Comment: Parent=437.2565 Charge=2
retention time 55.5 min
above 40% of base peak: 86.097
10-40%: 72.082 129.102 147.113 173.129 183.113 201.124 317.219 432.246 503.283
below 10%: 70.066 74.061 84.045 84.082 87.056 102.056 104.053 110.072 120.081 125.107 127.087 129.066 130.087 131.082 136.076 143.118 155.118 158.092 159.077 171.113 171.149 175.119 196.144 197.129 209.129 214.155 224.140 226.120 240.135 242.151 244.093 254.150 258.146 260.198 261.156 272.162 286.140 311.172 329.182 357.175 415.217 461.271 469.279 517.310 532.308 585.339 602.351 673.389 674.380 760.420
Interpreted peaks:
84.045: immonium E-H2O
84.082: immonium K-NH3
86.097: immonium L/I
102.056: immonium E
129.102: y1-H2O
130.087: y1-NH3
131.082: int. SA-CO
147.113: y1
159.077: int. SA
173.129: a2
183.113: b2-H2O
201.124: b2
254.150: b3-H2O
260.198: y2
272.162: b3
602.351: y6
673.389: y7
760.420: y8
Candidates, best first:
1. LSAAAAEIK, 0.98
Mods: none | Chemical formula: C38H68N10O13 | Precursor mass error: +2.0 ppm | Intensity explained: 56% | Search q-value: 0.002 | Protein's organism: Glycine max | Precursor neutral mass: 872.498 Da | Order not shown by the fragments: A4-E7

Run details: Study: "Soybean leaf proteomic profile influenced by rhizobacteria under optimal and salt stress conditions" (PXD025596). The sample was sourced from Glycine max. Sample details: material: leaf; setting: growth chamber, vermiculite; time: 28 days after planting. Proteins were subjected to digestion with trypsin. Instrument = Q Exactive HF.